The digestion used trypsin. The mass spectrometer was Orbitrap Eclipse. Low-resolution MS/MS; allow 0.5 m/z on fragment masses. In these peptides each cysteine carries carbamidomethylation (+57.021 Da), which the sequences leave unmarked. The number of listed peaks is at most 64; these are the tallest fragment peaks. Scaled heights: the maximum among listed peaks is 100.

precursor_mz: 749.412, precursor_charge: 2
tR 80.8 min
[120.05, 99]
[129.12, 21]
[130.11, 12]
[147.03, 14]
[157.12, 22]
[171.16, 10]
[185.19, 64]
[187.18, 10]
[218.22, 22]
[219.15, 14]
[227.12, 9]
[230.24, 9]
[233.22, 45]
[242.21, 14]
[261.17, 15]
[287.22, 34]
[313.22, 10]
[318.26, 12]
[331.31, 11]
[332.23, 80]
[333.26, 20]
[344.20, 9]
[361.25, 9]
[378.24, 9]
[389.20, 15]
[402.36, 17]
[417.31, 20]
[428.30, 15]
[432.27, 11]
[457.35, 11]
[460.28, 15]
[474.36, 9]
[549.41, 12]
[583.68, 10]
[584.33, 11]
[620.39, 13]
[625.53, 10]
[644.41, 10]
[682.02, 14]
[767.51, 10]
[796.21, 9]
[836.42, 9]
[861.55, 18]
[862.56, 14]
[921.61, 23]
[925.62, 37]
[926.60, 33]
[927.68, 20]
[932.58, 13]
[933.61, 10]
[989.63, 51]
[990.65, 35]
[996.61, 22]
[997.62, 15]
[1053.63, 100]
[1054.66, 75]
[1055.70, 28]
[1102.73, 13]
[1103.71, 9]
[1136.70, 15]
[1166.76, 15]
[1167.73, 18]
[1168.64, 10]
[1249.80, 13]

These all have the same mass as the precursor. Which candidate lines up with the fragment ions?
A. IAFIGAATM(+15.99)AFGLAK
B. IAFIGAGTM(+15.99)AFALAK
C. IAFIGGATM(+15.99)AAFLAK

It is B, IAFIGAGTM(+15.99)AFALAK. Matched b and y fragment ions: 12 for A, 15 for B and 13 for C.

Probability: 99%
Assigned peaks:
F immonium	120.05
y1-H2O	129.12
b2	185.19
y2	218.22
y3-H2O	313.22
y3	331.31
b3	332.23
y4	402.36
a4	417.31
a5	474.36
y5	549.41
y6	620.39
y7	767.51
a10	921.61
y9	925.62
y10	996.61
y10 isotope	997.62
y11	1053.63
y11 isotope	1054.66
y12	1166.76
b12	1167.73
b12 isotope	1168.64